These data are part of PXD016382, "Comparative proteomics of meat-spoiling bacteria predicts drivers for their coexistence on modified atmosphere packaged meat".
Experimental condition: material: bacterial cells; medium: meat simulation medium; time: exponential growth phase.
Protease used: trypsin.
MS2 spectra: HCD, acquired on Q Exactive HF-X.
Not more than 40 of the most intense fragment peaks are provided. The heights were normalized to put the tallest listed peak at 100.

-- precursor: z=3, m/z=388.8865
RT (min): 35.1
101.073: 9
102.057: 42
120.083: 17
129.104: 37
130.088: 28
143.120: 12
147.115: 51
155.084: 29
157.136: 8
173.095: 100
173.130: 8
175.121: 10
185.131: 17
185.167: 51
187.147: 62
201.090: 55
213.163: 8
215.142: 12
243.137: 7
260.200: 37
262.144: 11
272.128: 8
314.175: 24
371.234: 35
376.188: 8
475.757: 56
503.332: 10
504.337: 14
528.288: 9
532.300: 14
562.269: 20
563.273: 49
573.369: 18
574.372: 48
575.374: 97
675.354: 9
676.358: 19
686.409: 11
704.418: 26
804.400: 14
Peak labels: 147.115 -> y(1) +K, 475.757 -> y(7) 2+, 532.300 -> y(8) 2+ +I, 215.142 -> b(2) +TI, 130.088 -> y(1)-NH3, 187.147 -> a(2), 120.083 -> Imm-F
Putative peptide: TIIREEFEK
Confidence in the match: highly likely
Other possibilities: none close
Formula: C52H85N13O17
Theoretical neutral mass: 1163.6186 Da
Error: +16.3 ppm
Matched intensity: 22%
Bonds covered: 3 of 8
Neutral mass: 1163.638 Da